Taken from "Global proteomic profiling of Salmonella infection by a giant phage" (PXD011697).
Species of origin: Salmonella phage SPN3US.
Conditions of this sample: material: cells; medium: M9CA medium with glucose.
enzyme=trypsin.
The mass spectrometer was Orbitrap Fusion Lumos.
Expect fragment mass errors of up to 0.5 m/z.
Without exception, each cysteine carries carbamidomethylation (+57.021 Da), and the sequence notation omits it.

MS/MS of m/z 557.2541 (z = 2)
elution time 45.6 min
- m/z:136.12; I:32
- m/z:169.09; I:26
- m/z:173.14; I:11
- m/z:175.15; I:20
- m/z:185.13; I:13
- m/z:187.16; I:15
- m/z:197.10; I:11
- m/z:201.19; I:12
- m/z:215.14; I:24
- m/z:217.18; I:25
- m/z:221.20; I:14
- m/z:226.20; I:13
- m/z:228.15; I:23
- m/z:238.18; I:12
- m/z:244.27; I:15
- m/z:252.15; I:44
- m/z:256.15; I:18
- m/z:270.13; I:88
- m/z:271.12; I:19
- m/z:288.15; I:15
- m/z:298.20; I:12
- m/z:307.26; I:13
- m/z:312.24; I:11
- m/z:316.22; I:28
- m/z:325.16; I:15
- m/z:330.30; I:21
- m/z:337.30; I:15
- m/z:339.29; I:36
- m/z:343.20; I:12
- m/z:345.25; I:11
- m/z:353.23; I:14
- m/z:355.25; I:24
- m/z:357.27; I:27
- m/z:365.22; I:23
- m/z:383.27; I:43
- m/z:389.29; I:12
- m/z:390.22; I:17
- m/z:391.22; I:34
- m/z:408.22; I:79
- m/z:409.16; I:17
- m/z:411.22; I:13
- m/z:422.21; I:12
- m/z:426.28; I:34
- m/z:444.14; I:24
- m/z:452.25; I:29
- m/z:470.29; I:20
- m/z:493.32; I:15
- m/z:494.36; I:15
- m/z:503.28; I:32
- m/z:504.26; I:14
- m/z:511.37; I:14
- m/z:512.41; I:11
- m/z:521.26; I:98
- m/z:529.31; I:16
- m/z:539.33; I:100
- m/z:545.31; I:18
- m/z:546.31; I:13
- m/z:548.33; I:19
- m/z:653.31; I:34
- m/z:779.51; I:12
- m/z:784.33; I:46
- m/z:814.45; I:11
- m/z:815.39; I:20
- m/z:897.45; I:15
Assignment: TDIMNSYNR (99%)
Modified residues: none | Elemental formula: C45H72N14O17S | Share of listed intensity explained: 28% | Backbone bonds with an ion: 6 of 8 | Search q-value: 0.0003 | Protein: Putative virion structural protein 8 (SPN3US_0081, G5DEH4) | Organism: Salmonella phage | Residues whose order the peaks leave open: T1-D2, Y7-N8
Explained peaks: Imm-Y (136.12), y(1)+ (175.15), b(2)+ (217.18), y(4)++ (270.13), b(3)-H2O+ (312.24), b(3)+ (330.30), y(3)+ (452.25), y(4)+ (539.33), parent-H2O++ (548.33), y(5)+ (653.31), y(6)+ (784.33), y(7)+ (897.45)